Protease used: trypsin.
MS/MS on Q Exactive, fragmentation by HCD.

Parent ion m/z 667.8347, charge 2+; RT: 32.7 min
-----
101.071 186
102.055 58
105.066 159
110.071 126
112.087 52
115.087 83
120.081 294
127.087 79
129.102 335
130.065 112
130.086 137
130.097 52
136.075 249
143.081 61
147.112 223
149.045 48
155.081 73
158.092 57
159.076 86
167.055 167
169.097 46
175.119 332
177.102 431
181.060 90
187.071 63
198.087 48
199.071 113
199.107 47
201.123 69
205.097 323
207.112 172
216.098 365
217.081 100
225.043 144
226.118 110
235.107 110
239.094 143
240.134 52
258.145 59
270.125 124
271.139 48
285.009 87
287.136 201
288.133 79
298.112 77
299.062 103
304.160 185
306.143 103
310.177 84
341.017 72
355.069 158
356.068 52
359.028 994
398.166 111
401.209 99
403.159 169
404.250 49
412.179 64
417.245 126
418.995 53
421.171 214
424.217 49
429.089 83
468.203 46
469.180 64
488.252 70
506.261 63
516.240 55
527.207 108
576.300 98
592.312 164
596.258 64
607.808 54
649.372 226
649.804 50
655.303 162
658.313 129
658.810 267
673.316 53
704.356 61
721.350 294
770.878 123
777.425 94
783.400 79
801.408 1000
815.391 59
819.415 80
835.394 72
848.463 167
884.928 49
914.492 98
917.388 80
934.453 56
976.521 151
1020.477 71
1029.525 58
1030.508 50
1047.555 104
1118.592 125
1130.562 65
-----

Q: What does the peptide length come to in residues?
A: It contains 12 residues.

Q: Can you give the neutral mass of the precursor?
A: (m/z − 1.00728) × 2 = 1333.655 Da.

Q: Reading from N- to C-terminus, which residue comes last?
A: The residue is lysine (K).

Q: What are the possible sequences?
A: GFTDIPQGDEKK
Posterior probability: 0.99
Other candidates: none in contention

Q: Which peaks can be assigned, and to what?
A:
147.112: y1+ +K
404.250: y3+ +EK
576.300: y5+ +GD
704.356: y6+ +Q
801.408: y7+ +P
401.209: y7++
914.492: y8+ +I
1029.525: y9+ +D
1130.562: y10+ +T
205.097: b2+ +GF
306.143: b3+ +T
421.171: b4+ +D
129.102: y1-H2O+
130.086: y1-NH3+
783.400: y7-H2O+
506.261: y9-H2O++
288.133: b3-H2O+
403.159: b4-H2O+
516.240: b5-H2O+
177.102: a2+
398.166: internal PQGD
527.207: internal PQGDE
655.303: internal PQGDEK
101.071: imm. Q
102.055: imm. E
120.081: imm. F

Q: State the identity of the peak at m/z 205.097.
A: m/z 205.097 is b2+: the first 2 residues (GF), charge 1+.

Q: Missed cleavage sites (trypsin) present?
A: 1, C-terminal to K11.

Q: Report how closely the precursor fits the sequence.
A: Computed m/z 667.8330, giving +2.6 ppm error.